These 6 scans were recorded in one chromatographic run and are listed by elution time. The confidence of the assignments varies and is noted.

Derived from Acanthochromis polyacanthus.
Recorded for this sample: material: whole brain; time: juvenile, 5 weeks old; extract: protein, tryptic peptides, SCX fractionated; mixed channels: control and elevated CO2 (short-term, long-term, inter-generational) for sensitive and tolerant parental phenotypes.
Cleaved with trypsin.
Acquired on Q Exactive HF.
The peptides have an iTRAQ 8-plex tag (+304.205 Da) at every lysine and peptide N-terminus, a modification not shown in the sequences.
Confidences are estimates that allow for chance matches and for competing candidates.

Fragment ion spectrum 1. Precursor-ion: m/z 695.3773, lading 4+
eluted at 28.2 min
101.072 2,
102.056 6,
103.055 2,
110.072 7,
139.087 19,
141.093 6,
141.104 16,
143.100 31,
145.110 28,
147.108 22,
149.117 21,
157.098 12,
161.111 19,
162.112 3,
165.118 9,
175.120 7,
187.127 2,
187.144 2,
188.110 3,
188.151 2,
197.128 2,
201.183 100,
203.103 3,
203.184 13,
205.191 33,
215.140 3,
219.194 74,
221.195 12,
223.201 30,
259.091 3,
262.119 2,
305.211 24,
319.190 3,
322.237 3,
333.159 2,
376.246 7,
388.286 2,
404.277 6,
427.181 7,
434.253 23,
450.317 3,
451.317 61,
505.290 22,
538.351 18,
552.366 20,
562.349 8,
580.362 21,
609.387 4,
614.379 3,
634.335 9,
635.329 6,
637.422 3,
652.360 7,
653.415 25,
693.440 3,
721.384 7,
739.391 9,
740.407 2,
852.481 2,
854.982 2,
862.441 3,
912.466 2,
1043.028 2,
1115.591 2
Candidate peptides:
#1 AEEIDAKAEEEFNIEK selected as M+1 - very likely
#2 AEEIDAKAEEEFN[Deamidated]IEK - long shot
The extra dalton could be deamidation or an isotope peak.
Measured neutral mass: 2777.480 Da (M+1 peak)
Fragment annotation, taking the likeliest candidate:
101.072 2 unassigned,
102.056 6 imm E,
103.055 2 unassigned,
110.072 7 unassigned,
139.087 19 unassigned,
141.093 6 unassigned,
141.104 16 unassigned,
143.100 31 unassigned,
145.110 28 unassigned,
147.108 22 unassigned,
149.117 21 unassigned,
157.098 12 unassigned,
161.111 19 unassigned,
162.112 3 unassigned,
165.118 9 unassigned,
175.120 7 unassigned,
187.127 2 unassigned,
187.144 2 unassigned,
188.110 3 unassigned,
188.151 2 unassigned,
197.128 2 unassigned,
201.183 100 unassigned,
203.103 3 unassigned,
203.184 13 unassigned,
205.191 33 unassigned,
215.140 3 unassigned,
219.194 74 unassigned,
221.195 12 unassigned,
223.201 30 unassigned,
259.091 3 unassigned,
262.119 2 unassigned,
305.211 24 intact tag,
319.190 3 unassigned,
322.237 3 unassigned,
333.159 2 unassigned,
376.246 7 b1,
388.286 2 unassigned,
404.277 6 unassigned,
427.181 7 unassigned,
434.253 23 unassigned,
450.317 3 unassigned,
451.317 61 y1,
505.290 22 b2,
538.351 18 unassigned,
552.366 20 unassigned,
562.349 8 y2-H2O,
580.362 21 y2,
609.387 4 unassigned,
614.379 3 unassigned,
634.335 9 b3,
635.329 6 unassigned,
637.422 3 unassigned,
652.360 7 unassigned,
653.415 25 unassigned,
693.440 3 y3,
721.384 7 unassigned,
739.391 9 unassigned,
740.407 2 unassigned,
852.481 2 unassigned,
854.982 2 unassigned,
862.441 3 b5,
912.466 2 b11(2+),
1043.028 2 b13(2+),
1115.591 2 unassigned

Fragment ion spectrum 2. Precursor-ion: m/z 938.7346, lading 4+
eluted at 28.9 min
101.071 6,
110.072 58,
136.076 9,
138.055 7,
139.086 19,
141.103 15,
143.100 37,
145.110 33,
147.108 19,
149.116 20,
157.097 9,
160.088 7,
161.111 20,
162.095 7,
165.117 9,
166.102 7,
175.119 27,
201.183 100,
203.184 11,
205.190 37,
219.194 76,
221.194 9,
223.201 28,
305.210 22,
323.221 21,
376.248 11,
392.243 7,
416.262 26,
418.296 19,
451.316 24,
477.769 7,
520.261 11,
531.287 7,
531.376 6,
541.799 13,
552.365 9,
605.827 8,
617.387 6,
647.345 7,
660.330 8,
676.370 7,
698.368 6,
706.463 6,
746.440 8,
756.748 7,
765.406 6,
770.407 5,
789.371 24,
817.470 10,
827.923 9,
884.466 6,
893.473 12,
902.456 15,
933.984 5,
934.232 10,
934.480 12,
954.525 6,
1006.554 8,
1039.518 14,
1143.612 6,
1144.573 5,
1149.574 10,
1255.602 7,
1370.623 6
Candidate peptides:
#1 SMLEQIHHDKAQIQLDTDHIEEDIQR selected as M+1 - toss-up
#2 SMLEQIHHDKAQ[Deamidated]IQLDTDHIEEDIQR - long shot
#3 SMLEQIHHDKAQIQ[Deamidated]LDTDHIEEDIQR - long shot
The extra dalton could be deamidation or an isotope peak.
Measured neutral mass: 3750.909 Da (M+1 peak)
Fragment annotation, taking the likeliest candidate:
101.071 6 imm Q,
110.072 58 imm H,
136.076 9 unassigned,
138.055 7 unassigned,
139.086 19 unassigned,
141.103 15 unassigned,
143.100 37 unassigned,
145.110 33 unassigned,
147.108 19 unassigned,
149.116 20 unassigned,
157.097 9 unassigned,
160.088 7 unassigned,
161.111 20 unassigned,
162.095 7 unassigned,
165.117 9 unassigned,
166.102 7 unassigned,
175.119 27 y1,
201.183 100 unassigned,
203.184 11 unassigned,
205.190 37 unassigned,
219.194 76 unassigned,
221.194 9 unassigned,
223.201 28 unassigned,
305.210 22 intact tag,
323.221 21 unassigned,
376.248 11 unassigned,
392.243 7 b1,
416.262 26 y3,
418.296 19 unassigned,
451.316 24 unassigned,
477.769 7 unassigned,
520.261 11 y8(2+),
531.287 7 y4,
531.376 6 unassigned,
541.799 13 unassigned,
552.365 9 unassigned,
605.827 8 unassigned,
617.387 6 unassigned,
647.345 7 unassigned,
660.330 8 y5,
676.370 7 b12(3+),
698.368 6 unassigned,
706.463 6 unassigned,
746.440 8 unassigned,
756.748 7 b14(3+),
765.406 6 b4,
770.407 5 unassigned,
789.371 24 y6,
817.470 10 unassigned,
827.923 9 unassigned,
884.466 6 unassigned,
893.473 12 b5,
902.456 15 y7,
933.984 5 parent-H2O(4+),
934.232 10 parent-NH3(4+),
934.480 12 parent-NH3(4+)+i,
954.525 6 unassigned,
1006.554 8 b6,
1039.518 14 y8,
1143.612 6 b7,
1144.573 5 unassigned,
1149.574 10 unassigned,
1255.602 7 y10,
1370.623 6 y11

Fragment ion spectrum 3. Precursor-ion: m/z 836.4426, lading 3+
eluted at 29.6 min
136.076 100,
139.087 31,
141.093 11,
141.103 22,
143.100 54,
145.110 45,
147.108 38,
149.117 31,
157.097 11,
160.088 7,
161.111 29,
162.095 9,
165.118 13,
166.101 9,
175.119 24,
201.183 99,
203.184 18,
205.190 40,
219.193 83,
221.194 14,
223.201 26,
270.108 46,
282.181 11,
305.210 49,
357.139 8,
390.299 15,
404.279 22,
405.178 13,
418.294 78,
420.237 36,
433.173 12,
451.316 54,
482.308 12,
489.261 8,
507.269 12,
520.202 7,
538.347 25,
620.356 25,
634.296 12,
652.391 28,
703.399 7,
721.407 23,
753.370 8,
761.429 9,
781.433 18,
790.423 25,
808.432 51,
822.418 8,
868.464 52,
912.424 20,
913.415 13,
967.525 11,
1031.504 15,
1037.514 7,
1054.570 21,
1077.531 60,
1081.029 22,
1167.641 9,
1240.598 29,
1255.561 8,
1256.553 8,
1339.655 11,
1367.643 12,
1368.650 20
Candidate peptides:
#1 DSITSPGDYVLSVSENSK selected as M+1 - near certain
Measured neutral mass: 2506.306 Da (M+1 peak)
Fragment annotation:
136.076 100 imm Y,
139.087 31 unassigned,
141.093 11 unassigned,
141.103 22 unassigned,
143.100 54 unassigned,
145.110 45 unassigned,
147.108 38 unassigned,
149.117 31 unassigned,
157.097 11 unassigned,
160.088 7 unassigned,
161.111 29 unassigned,
162.095 9 unassigned,
165.118 13 unassigned,
166.101 9 unassigned,
175.119 24 unassigned,
201.183 99 unassigned,
203.184 18 unassigned,
205.190 40 unassigned,
219.193 83 unassigned,
221.194 14 unassigned,
223.201 26 unassigned,
270.108 46 int PGD,
282.181 11 unassigned,
305.210 49 intact tag,
357.139 8 int SPGD,
390.299 15 unassigned,
404.279 22 unassigned,
405.178 13 unassigned,
418.294 78 unassigned,
420.237 36 b1,
433.173 12 int PGDY,
451.316 54 y1,
482.308 12 unassigned,
489.261 8 b2-H2O,
507.269 12 b2,
520.202 7 unassigned,
538.347 25 y2,
620.356 25 b3,
634.296 12 unassigned,
652.391 28 y3,
703.399 7 unassigned,
721.407 23 b4,
753.370 8 unassigned,
761.429 9 unassigned,
781.433 18 y4,
790.423 25 b5-H2O,
808.432 51 b5,
822.418 8 unassigned,
868.464 52 y5,
912.424 20 unassigned,
913.415 13 unassigned,
967.525 11 y6,
1031.504 15 unassigned,
1037.514 7 unassigned,
1054.570 21 y7,
1077.531 60 b8,
1081.029 22 unassigned,
1167.641 9 y8,
1240.598 29 b9,
1255.561 8 unassigned,
1256.553 8 unassigned,
1339.655 11 b10,
1367.643 12 unassigned,
1368.650 20 unassigned

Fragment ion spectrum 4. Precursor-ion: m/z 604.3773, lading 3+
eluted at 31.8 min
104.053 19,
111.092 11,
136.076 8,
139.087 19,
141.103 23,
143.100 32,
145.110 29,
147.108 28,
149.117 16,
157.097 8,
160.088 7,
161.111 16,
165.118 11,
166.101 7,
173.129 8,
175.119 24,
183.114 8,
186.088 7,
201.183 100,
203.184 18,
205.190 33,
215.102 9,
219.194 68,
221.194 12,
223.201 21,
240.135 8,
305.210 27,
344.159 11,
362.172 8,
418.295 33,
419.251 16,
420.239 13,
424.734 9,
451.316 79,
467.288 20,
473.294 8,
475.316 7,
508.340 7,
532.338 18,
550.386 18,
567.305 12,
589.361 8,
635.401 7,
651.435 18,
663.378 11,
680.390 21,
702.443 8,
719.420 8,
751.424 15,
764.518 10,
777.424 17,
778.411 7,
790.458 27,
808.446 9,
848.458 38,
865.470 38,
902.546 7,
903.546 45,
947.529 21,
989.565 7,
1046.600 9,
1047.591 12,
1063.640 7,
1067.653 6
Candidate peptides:
#1 NLMNAVVLTVK selected as M+1 - near certain
Measured neutral mass: 1810.110 Da (M+1 peak)
Fragment annotation:
104.053 19 imm M,
111.092 11 unassigned,
136.076 8 unassigned,
139.087 19 unassigned,
141.103 23 unassigned,
143.100 32 unassigned,
145.110 29 unassigned,
147.108 28 unassigned,
149.117 16 unassigned,
157.097 8 unassigned,
160.088 7 unassigned,
161.111 16 unassigned,
165.118 11 unassigned,
166.101 7 unassigned,
173.129 8 unassigned,
175.119 24 unassigned,
183.114 8 unassigned,
186.088 7 unassigned,
201.183 100 unassigned,
203.184 18 unassigned,
205.190 33 unassigned,
215.102 9 unassigned,
219.194 68 unassigned,
221.194 12 unassigned,
223.201 21 unassigned,
240.135 8 unassigned,
305.210 27 intact tag,
344.159 11 unassigned,
362.172 8 unassigned,
418.295 33 unassigned,
419.251 16 b1,
420.239 13 unassigned,
424.734 9 unassigned,
451.316 79 y1,
467.288 20 unassigned,
473.294 8 unassigned,
475.316 7 unassigned,
508.340 7 y7-H2O(2+),
532.338 18 b2,
550.386 18 y2,
567.305 12 unassigned,
589.361 8 unassigned,
635.401 7 unassigned,
651.435 18 y3,
663.378 11 b3,
680.390 21 unassigned,
702.443 8 unassigned,
719.420 8 unassigned,
751.424 15 unassigned,
764.518 10 y4,
777.424 17 b4,
778.411 7 unassigned,
790.458 27 unassigned,
808.446 9 unassigned,
848.458 38 b5,
865.470 38 unassigned,
902.546 7 unassigned,
903.546 45 unassigned,
947.529 21 b6,
989.565 7 unassigned,
1046.600 9 b7,
1047.591 12 unassigned,
1063.640 7 unassigned,
1067.653 6 unassigned

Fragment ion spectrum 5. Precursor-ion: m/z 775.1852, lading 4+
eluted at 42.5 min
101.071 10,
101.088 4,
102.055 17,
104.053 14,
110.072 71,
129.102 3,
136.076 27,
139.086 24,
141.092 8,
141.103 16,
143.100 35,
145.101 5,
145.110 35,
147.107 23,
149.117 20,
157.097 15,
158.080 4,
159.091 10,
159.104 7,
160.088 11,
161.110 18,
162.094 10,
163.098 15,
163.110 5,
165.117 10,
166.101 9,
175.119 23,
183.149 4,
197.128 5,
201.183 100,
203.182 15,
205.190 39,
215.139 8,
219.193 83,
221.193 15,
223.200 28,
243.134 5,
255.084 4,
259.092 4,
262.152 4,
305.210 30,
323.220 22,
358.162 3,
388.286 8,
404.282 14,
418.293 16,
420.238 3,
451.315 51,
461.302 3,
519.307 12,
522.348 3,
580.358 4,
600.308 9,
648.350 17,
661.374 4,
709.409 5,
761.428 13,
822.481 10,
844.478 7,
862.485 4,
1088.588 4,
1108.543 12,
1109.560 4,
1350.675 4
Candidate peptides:
#1 VDELTMDLEILKHEIEEK selected as M+1 - near certain
Measured neutral mass: 3096.712 Da (M+1 peak)
Fragment annotation:
101.071 10 unassigned,
101.088 4 unassigned,
102.055 17 imm E,
104.053 14 imm M,
110.072 71 imm H,
129.102 3 unassigned,
136.076 27 unassigned,
139.086 24 unassigned,
141.092 8 unassigned,
141.103 16 unassigned,
143.100 35 unassigned,
145.101 5 unassigned,
145.110 35 unassigned,
147.107 23 unassigned,
149.117 20 unassigned,
157.097 15 unassigned,
158.080 4 unassigned,
159.091 10 unassigned,
159.104 7 unassigned,
160.088 11 unassigned,
161.110 18 unassigned,
162.094 10 unassigned,
163.098 15 unassigned,
163.110 5 unassigned,
165.117 10 unassigned,
166.101 9 unassigned,
175.119 23 unassigned,
183.149 4 unassigned,
197.128 5 unassigned,
201.183 100 unassigned,
203.182 15 unassigned,
205.190 39 unassigned,
215.139 8 unassigned,
219.193 83 unassigned,
221.193 15 unassigned,
223.200 28 unassigned,
243.134 5 unassigned,
255.084 4 unassigned,
259.092 4 unassigned,
262.152 4 unassigned,
305.210 30 intact tag,
323.220 22 unassigned,
358.162 3 int DEL,
388.286 8 unassigned,
404.282 14 b1,
418.293 16 unassigned,
420.238 3 unassigned,
451.315 51 y1,
461.302 3 unassigned,
519.307 12 b2,
522.348 3 unassigned,
580.358 4 y2,
600.308 9 unassigned,
648.350 17 b3,
661.374 4 unassigned,
709.409 5 y3,
761.428 13 b4,
822.481 10 y4,
844.478 7 b5-H2O,
862.485 4 b5,
1088.588 4 y6,
1108.543 12 b7,
1109.560 4 unassigned,
1350.675 4 b9

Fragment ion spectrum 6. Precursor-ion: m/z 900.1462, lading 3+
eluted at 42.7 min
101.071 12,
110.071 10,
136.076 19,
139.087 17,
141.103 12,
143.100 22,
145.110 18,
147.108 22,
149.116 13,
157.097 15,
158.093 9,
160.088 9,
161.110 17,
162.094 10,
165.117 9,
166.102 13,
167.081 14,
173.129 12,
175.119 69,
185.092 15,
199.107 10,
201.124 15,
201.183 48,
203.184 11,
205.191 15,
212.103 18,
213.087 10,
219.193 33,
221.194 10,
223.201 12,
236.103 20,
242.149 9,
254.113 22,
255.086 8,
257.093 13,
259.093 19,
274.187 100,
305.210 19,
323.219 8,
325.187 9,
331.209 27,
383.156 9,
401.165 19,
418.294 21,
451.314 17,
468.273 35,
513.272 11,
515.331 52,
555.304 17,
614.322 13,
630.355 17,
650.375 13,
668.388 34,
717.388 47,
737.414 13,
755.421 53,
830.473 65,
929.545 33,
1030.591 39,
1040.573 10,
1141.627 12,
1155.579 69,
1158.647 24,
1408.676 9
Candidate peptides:
#1 YSISPTSDPSSLQTVLSDALGVR selected as M+1 - near certain
Measured neutral mass: 2697.417 Da (M+1 peak)
Fragment annotation:
101.071 12 imm Q,
110.071 10 unassigned,
136.076 19 imm Y,
139.087 17 unassigned,
141.103 12 unassigned,
143.100 22 unassigned,
145.110 18 unassigned,
147.108 22 unassigned,
149.116 13 unassigned,
157.097 15 int GV,
158.093 9 y1-NH3,
160.088 9 unassigned,
161.110 17 unassigned,
162.094 10 unassigned,
165.117 9 unassigned,
166.102 13 unassigned,
167.081 14 int SP-H2O,
173.129 12 int SI-CO,
175.119 69 y1,
185.092 15 int SP,
199.107 10 int PT,
201.124 15 int SI,
201.183 48 unassigned,
203.184 11 unassigned,
205.191 15 unassigned,
212.103 18 unassigned,
213.087 10 int DP,
219.193 33 unassigned,
221.194 10 unassigned,
223.201 12 unassigned,
236.103 20 unassigned,
242.149 9 int LQ,
254.113 22 unassigned,
255.086 8 unassigned,
257.093 13 unassigned,
259.093 19 unassigned,
274.187 100 y2,
305.210 19 unassigned,
323.219 8 unassigned,
325.187 9 unassigned,
331.209 27 y3,
383.156 9 unassigned,
401.165 19 int PTSD,
418.294 21 unassigned,
451.314 17 unassigned,
468.273 35 b1,
513.272 11 unassigned,
515.331 52 y5,
555.304 17 b2,
614.322 13 unassigned,
630.355 17 y6,
650.375 13 b3-H2O,
668.388 34 b3,
717.388 47 y7,
737.414 13 b4-H2O,
755.421 53 b4,
830.473 65 y8,
929.545 33 y9,
1030.591 39 y10,
1040.573 10 unassigned,
1141.627 12 y11-NH3,
1155.579 69 b8,
1158.647 24 y11,
1408.676 9 b11-H2O